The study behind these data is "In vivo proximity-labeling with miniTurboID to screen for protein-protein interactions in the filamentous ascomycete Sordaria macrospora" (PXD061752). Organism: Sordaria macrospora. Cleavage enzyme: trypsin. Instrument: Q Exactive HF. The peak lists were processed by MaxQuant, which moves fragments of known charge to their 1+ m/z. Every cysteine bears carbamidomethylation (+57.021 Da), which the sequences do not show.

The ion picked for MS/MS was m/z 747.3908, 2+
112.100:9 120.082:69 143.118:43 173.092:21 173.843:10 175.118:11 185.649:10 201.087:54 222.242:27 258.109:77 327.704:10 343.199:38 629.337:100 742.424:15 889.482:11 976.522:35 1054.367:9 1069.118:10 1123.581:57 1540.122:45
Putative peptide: AEGIFSFLPATNAR
How sure: 0.99
Lower-ranked matches: none close
Calculated monoisotopic mass: 1492.7674 Da
Precursor error: -0.3 ppm
Intensity explained: 68%
Bonds covered: 8 of 13
From protein: Mitochondrial outer membrane protein porin (SMACR_05582, A0A8S8ZFN7)
Taxon: Sordaria macrospora
Neutral mass: 1492.767 Da
Annotated peaks: {"629.337": "y6", "258.109": "b3", "120.082": "imm. F", "1123.581": "y10", "201.087": "b2", "976.522": "y9", "173.092": "a2", "742.424": "y7", "175.118": "y1", "889.482": "y8"}